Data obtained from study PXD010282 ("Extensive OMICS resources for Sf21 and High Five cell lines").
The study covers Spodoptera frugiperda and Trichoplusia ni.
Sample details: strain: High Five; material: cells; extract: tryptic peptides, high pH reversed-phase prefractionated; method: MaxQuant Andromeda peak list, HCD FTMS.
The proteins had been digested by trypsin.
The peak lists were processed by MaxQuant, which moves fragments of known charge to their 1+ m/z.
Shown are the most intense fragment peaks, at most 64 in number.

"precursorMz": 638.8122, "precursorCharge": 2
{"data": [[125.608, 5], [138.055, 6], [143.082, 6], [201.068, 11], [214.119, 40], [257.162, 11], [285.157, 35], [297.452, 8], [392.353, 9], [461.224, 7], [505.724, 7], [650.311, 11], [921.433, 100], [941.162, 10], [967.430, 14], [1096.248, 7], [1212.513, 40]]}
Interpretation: AAAAAPSSPEYNK - 90%
PTMs: none; Formula: C55H85N15O20; Explained intensity: 64%; Protein match: Negative elongation factor A (LOC113507218, A0A7E5WYD8); Location: 274-286; Neutral mass: 1275.610 Da
Fragment ions: b2 at 143.082 | b3 at 214.119 | a4 at 257.162 | b4 at 285.157 | y8++ at 461.224 | y5 at 650.311 | y8 at 921.433